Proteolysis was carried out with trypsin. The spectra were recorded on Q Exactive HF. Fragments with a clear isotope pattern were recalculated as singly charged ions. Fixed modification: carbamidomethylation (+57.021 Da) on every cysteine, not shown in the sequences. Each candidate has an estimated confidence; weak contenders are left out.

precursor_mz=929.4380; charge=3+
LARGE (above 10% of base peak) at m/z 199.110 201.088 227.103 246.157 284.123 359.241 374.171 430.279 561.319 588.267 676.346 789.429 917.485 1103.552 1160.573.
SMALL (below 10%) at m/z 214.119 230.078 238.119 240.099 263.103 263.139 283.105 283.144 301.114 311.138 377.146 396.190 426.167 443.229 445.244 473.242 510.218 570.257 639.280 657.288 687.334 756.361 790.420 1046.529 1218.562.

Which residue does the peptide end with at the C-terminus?
Residue: arginine (R).

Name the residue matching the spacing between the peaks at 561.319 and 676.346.
Observed 115.027, residue mass 115.027, matched to aspartate (D).

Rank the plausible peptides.
EATPEFVDVYFDNVGGEQLDMALAR, 0.99

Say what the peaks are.
246.157 is y2 +AR | 359.241 is y3 +L | 430.279 is y4 +A | 561.319 is y5 +M | 676.346 is y6 +D | 789.429 is y7 +L | 917.485 is y8 +Q | 1046.529 is y9 +E | 1103.552 is y10 +G | 1160.573 is y11 +G | 201.088 is b2 +EA | 284.123 is b3-H2O | 510.218 is b5-H2O | 657.288 is b6-H2O | 756.361 is b7-H2O | 199.110 is internal-TP | 214.119 is internal-NV | 227.103 is internal-PE | 230.078 is internal-DN | 263.103 is internal-FD | 263.139 is internal-VY | 283.144 is internal-YF-CO | 311.138 is internal-YF | 374.171 is internal-PEF | 377.146 is internal-FDN | 426.167 is internal-YFD | 473.242 is internal-PEFV | 588.267 is internal-PEFVD | 687.334 is internal-PEFVDV

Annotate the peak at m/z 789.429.
The annotation at m/z 789.429 is y7, which stands for the last 7 residues (LDMALAR), charge 1+.

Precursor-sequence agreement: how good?
The computed m/z is 929.4374; the error is therefore +0.6 ppm.

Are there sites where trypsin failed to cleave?
No missed sites.